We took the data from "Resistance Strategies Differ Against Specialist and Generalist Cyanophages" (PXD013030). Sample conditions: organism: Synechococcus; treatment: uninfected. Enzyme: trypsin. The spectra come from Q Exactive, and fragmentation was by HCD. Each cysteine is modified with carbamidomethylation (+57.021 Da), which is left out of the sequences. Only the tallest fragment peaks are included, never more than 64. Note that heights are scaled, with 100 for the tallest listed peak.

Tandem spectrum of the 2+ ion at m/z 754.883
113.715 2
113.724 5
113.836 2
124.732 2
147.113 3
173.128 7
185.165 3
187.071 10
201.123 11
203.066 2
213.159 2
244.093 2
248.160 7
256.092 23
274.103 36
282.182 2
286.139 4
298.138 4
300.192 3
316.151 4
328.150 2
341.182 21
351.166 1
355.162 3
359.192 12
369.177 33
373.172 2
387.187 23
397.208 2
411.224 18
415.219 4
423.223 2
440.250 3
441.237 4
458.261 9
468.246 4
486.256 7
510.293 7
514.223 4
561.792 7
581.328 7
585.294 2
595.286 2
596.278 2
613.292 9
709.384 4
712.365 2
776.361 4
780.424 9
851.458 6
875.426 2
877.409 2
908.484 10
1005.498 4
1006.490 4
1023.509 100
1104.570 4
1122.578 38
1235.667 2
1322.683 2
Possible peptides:
1. ADSLVN(+0.98)GAAQAVYTK (0.99)
Modifications: deamidation on N6 | Formula: C65H105N17O24 | Theoretical neutral mass: 1507.7518 Da | Matched intensity: 84% | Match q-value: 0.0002 | Neutral mass: 1507.751 Da
Annotated peaks: y1 147.11, y2 248.16, y3 411.22, y4 510.29, y5 581.33, y6 709.38, y7 780.42, y8 851.46, y9 908.48, y10 1023.51, y11 1122.58, y11(2+) 561.79, y12 1235.67, y13 1322.68, b2 187.07, b3 274.10, b4 387.19, b5 486.26, y10-18 1005.50, y10-17 1006.49, y11-18 1104.57, b3-18 256.09, b4-18 369.18, b5-18 468.25, a4 359.19, a5 458.26, internal SL-28 173.13, internal LV-28 185.17, internal SL 201.12, internal DS 203.07, internal LV 213.16, internal N(+0.98)GA 244.09, internal SLV-18 282.18, internal DSL-18 298.14, internal SLV 300.19, internal DSL 316.15, internal DSLV 415.22